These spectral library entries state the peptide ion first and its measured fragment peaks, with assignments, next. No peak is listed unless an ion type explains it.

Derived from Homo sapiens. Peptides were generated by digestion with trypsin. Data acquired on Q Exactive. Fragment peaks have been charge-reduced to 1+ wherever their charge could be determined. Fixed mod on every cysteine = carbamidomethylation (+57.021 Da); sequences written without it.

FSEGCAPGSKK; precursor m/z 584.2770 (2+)
mz: 84.045, int: 4.2 <imm E-H2O>
mz: 84.081, int: 12.6 <imm K-NH3>
mz: 102.055, int: 20.3 <imm E>
mz: 120.081, int: 100.0 <imm F>
mz: 129.102, int: 24.1 <y1-H2O>
mz: 130.086, int: 4.9 <y1-NH3>
mz: 147.112, int: 12.6 <y1>
mz: 207.113, int: 37.7 <a2>
mz: 217.097, int: 16.6 <b2-H2O>
mz: 235.107, int: 23.0 <b2>
mz: 274.103, int: 5.8 <int SEG>
mz: 346.137, int: 3.1 <b3-H2O>
mz: 370.208, int: 17.7 <int PGSK>
mz: 419.262, int: 3.7 <y4>
mz: 458.219, int: 6.0 <y9-H2O 2+>
mz: 467.228, int: 4.2 <y9 2+>
mz: 516.314, int: 51.9 <y5>
mz: 587.348, int: 11.3 <y6>
mz: 747.383, int: 3.5 <y7>
mz: 804.401, int: 29.2 <y8>
mz: 933.438, int: 19.8 <y9>
mz: 1020.474, int: 29.1 <y10>
Reliability: 0.99